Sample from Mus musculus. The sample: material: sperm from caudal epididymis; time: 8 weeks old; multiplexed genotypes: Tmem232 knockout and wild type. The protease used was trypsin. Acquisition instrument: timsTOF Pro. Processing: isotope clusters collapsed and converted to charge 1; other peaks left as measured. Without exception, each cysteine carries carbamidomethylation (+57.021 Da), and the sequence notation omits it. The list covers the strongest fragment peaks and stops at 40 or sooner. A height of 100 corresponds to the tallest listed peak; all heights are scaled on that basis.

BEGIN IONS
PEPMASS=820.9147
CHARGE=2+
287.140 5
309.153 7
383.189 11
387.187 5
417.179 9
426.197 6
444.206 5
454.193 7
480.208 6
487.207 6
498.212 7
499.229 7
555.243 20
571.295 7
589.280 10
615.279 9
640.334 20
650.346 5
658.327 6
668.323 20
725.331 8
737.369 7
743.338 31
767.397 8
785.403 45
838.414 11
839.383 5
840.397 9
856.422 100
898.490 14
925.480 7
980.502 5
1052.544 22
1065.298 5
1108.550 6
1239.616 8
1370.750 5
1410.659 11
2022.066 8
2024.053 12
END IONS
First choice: MGLDPTQLPVGEN(+0.98)GIV
Probability: 85%
Next best: nothing close
Molecular formula: C71H117N17O25S | Theoretical neutral mass: 1639.8127 Da | Intensity explained: 61% | Backbone bonds with an ion: 6 of 15 | Precursor neutral mass: 1639.815 Da
Matched peaks: 856.422 -> b8, 785.403 -> y8, 743.338 -> b7, 1052.544 -> b10, 555.243 -> int PVGEN(+0.98)G, 898.490 -> y9, 1410.659 -> b14, 383.189 -> int GLDP, 838.414 -> b8-H2O, 589.280 -> y6, 615.279 -> b6, 417.179 -> b4, 767.397 -> y8-H2O, 725.331 -> b7-H2O